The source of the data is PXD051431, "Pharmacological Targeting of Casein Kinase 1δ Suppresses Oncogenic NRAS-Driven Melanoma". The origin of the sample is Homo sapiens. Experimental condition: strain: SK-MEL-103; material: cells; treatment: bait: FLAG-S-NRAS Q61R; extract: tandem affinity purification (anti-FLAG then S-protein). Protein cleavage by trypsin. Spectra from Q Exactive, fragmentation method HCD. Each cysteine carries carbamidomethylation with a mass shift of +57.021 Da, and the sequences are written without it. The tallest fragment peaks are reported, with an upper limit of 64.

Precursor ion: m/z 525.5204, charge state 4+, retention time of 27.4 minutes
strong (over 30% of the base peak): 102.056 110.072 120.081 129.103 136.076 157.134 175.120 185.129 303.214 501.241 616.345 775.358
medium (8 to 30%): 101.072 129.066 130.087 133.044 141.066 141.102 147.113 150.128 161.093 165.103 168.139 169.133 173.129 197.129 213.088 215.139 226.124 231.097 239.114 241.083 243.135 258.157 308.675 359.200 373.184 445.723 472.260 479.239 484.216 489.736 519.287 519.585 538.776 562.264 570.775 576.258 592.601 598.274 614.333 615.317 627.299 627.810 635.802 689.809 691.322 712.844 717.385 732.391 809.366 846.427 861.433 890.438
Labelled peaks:
| m/z | ion |
|---|---|
| 175.120 | y1 |
| 303.214 | y2 |
| 519.287 | y4 |
| 616.345 | y5 |
| 308.675 | y5++ |
| 717.385 | y6 |
| 359.200 | y6++ |
| 846.427 | y7 |
| 239.114 | b2 |
| 570.775 | b10++ |
| 732.391 | b7-NH3 |
| 562.264 | b10-NH3++ |
| 102.056 | Imm-E |
| 110.072 | Imm-H |
Putative peptide: HTVKPVSDM[Oxidation]ELETPTDKR
Reliability: fairly high
Chemical formula: C88H147N25O32S; Calculated mass: 2098.0365 Da; Cleavages seen: 8 of 17; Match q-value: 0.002; From protein: Multifunctional protein CAD (CAD, P27708); Protein positions: 792-809; Species: Homo sapiens; Specificity: one end was not made by the enzyme; Stretches of unproven order: H1-T2, V3-E10, T15-D16